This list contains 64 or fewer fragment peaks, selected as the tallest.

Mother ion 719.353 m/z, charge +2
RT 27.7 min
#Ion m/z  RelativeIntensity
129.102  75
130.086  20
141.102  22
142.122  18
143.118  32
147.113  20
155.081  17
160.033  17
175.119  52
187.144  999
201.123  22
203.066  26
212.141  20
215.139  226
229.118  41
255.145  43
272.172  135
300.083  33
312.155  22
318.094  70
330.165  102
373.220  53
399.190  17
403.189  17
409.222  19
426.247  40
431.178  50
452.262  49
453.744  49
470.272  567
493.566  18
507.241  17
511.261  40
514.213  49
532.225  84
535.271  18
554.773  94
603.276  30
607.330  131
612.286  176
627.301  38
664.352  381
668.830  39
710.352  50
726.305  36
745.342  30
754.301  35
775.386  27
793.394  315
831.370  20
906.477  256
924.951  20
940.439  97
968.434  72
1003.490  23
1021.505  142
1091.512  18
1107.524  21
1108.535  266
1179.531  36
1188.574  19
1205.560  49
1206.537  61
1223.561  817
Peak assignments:
ion	m/z
y1 +R	175.119
y2 +P	272.172
y3 +T	373.220
y4 +P	470.272
y5 +H	607.330
y6 +G	664.352
y7 +E	793.394
y8 +L	906.477
y8++	453.744
y9 +D	1021.505
y9++	511.261
y10 +S	1108.535
y10++	554.773
y11 +D	1223.561
y11++	612.286
y12++ +I	668.830
b2 +TI	215.139
b3 +D	330.165
b5 +SD	532.225
b8 +LEG	831.370
b9 +H	968.434
y2-NH3	255.145
y4-H2O	452.262
y7-H2O	775.386
y9-H2O	1003.490
y10-NH3	1091.512
y11-H2O	1205.560
y11-NH3	1206.537
y11-H2O++	603.276
b3-H2O	312.155
b4-H2O	399.190
b5-H2O	514.213
b6-H2O	627.301
a2	187.144
a9	940.439
precursor-H2O++	710.352
internal ID-CO	201.123
internal DS	203.066
internal ID	229.118
internal DSD-H2O	300.083
internal DSD	318.094
internal IDSD	431.178
Likeliest peptide: TIDSDLEGHPTPR
P(correct): 99%
Next best: nothing close
Modifications: none; Chemical formula: C60H96N18O23; Intensity explained: 91%; Order taken from the database: none

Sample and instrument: The digest was prepared with trypsin. MS used: Orbitrap Fusion Lumos.